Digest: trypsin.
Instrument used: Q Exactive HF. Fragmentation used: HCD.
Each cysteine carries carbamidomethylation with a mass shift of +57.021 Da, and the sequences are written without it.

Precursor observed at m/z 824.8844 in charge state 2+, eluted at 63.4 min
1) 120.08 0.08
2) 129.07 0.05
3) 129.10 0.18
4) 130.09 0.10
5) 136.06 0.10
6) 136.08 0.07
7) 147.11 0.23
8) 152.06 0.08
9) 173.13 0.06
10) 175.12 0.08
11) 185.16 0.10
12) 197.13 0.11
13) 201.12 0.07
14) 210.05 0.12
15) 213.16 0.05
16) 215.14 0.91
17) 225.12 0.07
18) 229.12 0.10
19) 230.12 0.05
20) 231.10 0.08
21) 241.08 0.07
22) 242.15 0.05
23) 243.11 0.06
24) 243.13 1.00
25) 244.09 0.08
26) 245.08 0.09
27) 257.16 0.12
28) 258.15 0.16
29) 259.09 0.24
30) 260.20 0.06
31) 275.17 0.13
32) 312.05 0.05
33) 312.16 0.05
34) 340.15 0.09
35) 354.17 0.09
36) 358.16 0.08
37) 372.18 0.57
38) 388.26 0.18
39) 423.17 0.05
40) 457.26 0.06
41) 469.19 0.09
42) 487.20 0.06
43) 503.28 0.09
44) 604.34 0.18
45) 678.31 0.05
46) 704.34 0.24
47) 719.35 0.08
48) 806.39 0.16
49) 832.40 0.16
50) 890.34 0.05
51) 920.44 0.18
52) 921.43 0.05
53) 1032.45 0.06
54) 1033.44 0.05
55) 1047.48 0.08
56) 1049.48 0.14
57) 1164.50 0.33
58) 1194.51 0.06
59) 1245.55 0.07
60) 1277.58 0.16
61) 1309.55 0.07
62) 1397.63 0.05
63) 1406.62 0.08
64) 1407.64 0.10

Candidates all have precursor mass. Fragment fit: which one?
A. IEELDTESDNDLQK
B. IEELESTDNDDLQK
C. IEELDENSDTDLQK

C, sequence IEELDENSDTDLQK. Ion types: b and y; matched: 11 for A, 9 for B and 14 for C.

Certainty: confident, 99%
Peak identities: 243.13 [b2] | 215.14 [a2] | 372.18 [b3] | 1164.50 [y10] | 259.09 [internal EE] | 147.11 [y1] | 604.34 [y5] | 920.44 [y8] | 388.26 [y3] | 129.10 [y1-H2O] | 258.15 [y2-NH3] | 806.39 [y7] | 1277.58 [y11] | 1049.48 [y9] | 275.17 [y2] | 257.16 [y2-H2O] | 229.12 [internal LD] | 130.09 [y1-NH3] | 1407.64 [y12 M+1] | 340.15 [internal ELD-H2O] | 245.08 [internal DE] | 503.28 [y4] | 354.17 [b3-H2O] | 358.16 [internal ELD] | 1406.62 [y12] | 231.10 [internal EE-CO] | 244.09 [internal EN] | 719.35 [y6] | 225.12 [b2-H2O] | 241.08 [internal EE-H2O] | 201.12 [internal LD-CO] | 487.20 [internal EELD] | 1032.45 [y9-NH3] | 242.15 [internal LQ]